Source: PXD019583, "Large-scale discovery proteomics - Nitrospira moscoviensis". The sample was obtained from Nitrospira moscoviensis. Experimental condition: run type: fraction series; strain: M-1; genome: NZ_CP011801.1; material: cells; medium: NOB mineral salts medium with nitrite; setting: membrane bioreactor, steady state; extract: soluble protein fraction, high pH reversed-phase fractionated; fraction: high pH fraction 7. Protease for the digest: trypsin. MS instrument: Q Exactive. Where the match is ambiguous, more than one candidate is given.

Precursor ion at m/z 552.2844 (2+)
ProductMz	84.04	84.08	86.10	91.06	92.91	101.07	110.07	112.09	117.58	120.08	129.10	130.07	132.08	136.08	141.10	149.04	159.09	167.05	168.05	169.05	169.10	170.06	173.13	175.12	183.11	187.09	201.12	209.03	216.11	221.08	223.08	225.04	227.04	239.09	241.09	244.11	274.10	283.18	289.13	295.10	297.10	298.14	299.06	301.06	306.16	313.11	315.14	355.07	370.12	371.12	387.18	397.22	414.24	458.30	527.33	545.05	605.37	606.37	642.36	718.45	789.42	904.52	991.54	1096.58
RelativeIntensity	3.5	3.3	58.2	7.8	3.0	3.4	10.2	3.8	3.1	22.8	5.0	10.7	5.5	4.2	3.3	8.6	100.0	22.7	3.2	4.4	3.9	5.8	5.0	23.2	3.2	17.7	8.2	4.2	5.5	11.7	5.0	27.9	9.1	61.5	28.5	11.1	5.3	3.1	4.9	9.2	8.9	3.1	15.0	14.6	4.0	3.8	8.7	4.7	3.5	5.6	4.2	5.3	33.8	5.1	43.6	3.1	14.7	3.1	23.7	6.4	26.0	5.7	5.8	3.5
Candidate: AGWFDLPAAR (high)
Mods: none
Theoretical neutral mass: 1102.5560 Da
Precursor mass error: -1.6 ppm
Cleavages seen: 5 of 9
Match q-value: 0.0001
Taxon: Nitrospira moscoviensis
Neutral mass: 1102.554 Da
Residues the ladder does not order: A1-W3, P7-A9
Peak annotations:
ion	m/z
imm W	159.09
imm L/I	86.10
y5	527.33
y4	414.24
y7	789.42
y6	642.36
y1	175.12
imm F	120.08
int GW	244.11
b3	315.14
int GW-CO	216.11
y4-NH3	397.22
int PA	169.10
imm R-NH3	112.09
a2	101.07
int PA-CO	141.10
Looks chimeric with: LSDALFVLAR, 2+, precursor 552.82. Ions: b2 201.12, b4 387.18, y4 458.30, y5 605.37, y6 718.45, y8 904.52